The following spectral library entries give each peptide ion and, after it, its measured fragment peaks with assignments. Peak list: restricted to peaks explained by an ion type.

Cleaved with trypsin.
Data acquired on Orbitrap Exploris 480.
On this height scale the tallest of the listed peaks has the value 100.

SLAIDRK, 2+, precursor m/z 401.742
- 130.086 [1] y1-17
- 147.113 [2] y1
- 157.133 [2] int. LA-28
- 173.128 [45] a2
- 185.129 [1] int. LA
- 201.123 [16] b2
- 272.161 [4] b3
- 303.214 [6] y2
- 418.241 [8] y3
- 456.256 [1] int. AIDR
- 531.325 [20] y4
- 584.351 [2] y5-18
- 585.336 [2] y5-17
- 602.361 [100] y5
- 715.443 [8] y6
- 802.473 [19] precursor
Match confidence: 99%

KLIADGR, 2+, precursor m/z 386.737
- 157.108 [3] y1-18
- 175.119 [21] y1
- 199.181 [3] int. LI-28
- 214.192 [2] a2
- 215.114 [3] y2-17
- 224.176 [4] b2-18
- 225.160 [4] b2-17
- 227.175 [2] int. LI
- 232.141 [47] y2
- 242.186 [4] b2
- 330.141 [2] y3-17
- 337.260 [2] b3-18
- 347.168 [3] y3
- 355.270 [2] b3
- 401.178 [3] y4-17
- 418.204 [27] y4
- 514.261 [5] y5-17
- 531.288 [100] y5
- 627.347 [3] y6-17
- 644.372 [87] y6
Match confidence: 99%

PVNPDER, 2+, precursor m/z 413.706
- 112.087 [7] imm(R-17)
- 169.134 [83] a2
- 175.119 [30] y1
- 197.128 [35] b2
- 304.162 [75] y2
- 311.172 [8] b3
- 499.216 [8] y4-17
- 516.242 [48] y4
- 613.257 [23] y5-17
- 630.284 [100] y5
- 729.353 [59] y6
Match confidence: 98%

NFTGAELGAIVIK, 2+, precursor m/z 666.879
- 120.081 [82] imm(F)
- 129.102 [45] y1-18
- 147.113 [51] y1
- 234.124 [73] a2
- 260.197 [19] y2
- 262.119 [30] b2
- 359.266 [19] y3
- 600.407 [37] y6
- 713.492 [30] y7
- 842.536 [27] y8
- 970.593 [81] y10
- 1071.632 [100] y11
Match confidence: 99%